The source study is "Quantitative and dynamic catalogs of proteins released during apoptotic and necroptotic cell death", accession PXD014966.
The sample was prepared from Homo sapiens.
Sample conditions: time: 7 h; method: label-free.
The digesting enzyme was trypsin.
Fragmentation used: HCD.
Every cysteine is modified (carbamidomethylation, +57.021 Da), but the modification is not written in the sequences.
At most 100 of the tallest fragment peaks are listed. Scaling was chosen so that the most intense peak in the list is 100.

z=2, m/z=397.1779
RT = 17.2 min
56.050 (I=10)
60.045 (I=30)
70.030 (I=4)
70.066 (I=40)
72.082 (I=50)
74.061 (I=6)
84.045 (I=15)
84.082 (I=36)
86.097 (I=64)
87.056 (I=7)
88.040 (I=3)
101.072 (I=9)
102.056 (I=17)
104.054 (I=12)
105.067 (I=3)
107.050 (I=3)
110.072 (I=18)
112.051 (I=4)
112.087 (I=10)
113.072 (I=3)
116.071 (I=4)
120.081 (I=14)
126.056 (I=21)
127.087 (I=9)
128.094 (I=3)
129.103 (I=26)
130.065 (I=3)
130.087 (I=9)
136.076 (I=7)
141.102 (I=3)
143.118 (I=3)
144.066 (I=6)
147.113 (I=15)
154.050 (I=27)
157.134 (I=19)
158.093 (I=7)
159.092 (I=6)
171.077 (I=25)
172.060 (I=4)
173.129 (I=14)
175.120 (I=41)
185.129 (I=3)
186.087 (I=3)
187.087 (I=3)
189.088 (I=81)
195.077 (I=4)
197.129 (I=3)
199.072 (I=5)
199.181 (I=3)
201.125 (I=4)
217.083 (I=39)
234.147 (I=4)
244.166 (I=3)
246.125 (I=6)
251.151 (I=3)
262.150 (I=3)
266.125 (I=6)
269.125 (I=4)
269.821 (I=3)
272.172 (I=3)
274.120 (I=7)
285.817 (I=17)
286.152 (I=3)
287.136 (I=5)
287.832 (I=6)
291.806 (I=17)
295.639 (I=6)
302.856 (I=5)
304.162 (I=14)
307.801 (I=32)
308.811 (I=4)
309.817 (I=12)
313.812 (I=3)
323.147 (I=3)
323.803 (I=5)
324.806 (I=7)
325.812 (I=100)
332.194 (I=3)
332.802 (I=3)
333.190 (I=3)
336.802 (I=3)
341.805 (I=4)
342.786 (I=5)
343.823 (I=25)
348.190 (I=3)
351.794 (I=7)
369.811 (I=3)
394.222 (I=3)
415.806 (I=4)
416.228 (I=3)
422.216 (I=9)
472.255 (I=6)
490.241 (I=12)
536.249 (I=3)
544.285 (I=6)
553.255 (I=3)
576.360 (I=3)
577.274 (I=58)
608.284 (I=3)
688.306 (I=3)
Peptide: SESSNNR
Conf.: fair, 70%
Other possibilities: none
Peak identities:
60.05,a1
84.05,imm(E-H2O)
87.06,imm(N)
102.06,imm(E)
112.09,imm(R-NH3)
158.09,y1-NH3
175.12,y1
189.09,a2
199.07,b2-H2O
217.08,b2
490.24,y4
577.27,y5
688.31,y6-H2O